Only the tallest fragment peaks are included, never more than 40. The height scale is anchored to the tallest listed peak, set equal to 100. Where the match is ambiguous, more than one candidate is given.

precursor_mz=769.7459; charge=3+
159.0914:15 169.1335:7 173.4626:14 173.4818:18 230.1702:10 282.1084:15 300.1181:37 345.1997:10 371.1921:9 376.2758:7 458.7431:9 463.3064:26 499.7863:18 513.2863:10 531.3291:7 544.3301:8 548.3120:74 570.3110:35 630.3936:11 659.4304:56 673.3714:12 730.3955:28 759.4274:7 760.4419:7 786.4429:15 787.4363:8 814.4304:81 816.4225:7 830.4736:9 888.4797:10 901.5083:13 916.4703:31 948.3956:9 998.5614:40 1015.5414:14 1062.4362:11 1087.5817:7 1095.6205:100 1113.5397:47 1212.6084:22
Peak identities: 531.3291 [y5]; 630.3936 [y6 +V]; 759.4274 [y7 +E]; 830.4736 [y8 +A]; 901.5083 [y9 +A]; 998.5614 [y10 +P]; 499.7863 [y10++]; 1095.6205 [y11 +P]; 548.3120 [y11++]; 345.1997 [b1 +(+229.16)-D]; 513.2863 [b3 +PA]; 570.3110 [b4 +G]; 814.4304 [b6 +PF]; 1113.5397 [b9 +PSD]; 1212.6084 [b10 +V]; 282.1084 [int. PSD-H2O]; 300.1181 [int. PSD]; 371.1921 [int. AAEV]; 230.1702 [tag ion]
Likeliest peptide: (+229.16)-DPAGPFPSDVPPAAEVIGSVR
Estimated probability: 99%
Modified residues: a TMT 6/10/11-plex tag on the N-terminus
Elemental formula: C101[13C]4H164N25[15N]O32
Calculated mass: 2306.2110 Da
Precursor mass error: +2.1 ppm
Matched intensity: 64%
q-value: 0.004
Order not shown by the fragments: P2-A3, P5-F6, P7-D9, I17-R21

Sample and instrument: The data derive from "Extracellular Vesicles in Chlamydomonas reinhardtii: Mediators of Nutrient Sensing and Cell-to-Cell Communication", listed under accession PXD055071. Sample: Chlamydomonas reinhardtii. Sample conditions: material: extracellular vesicles from culture medium. Proteins were cut into peptides with trypsin. Fragment spectra were generated by HCD and measured on Orbitrap Fusion.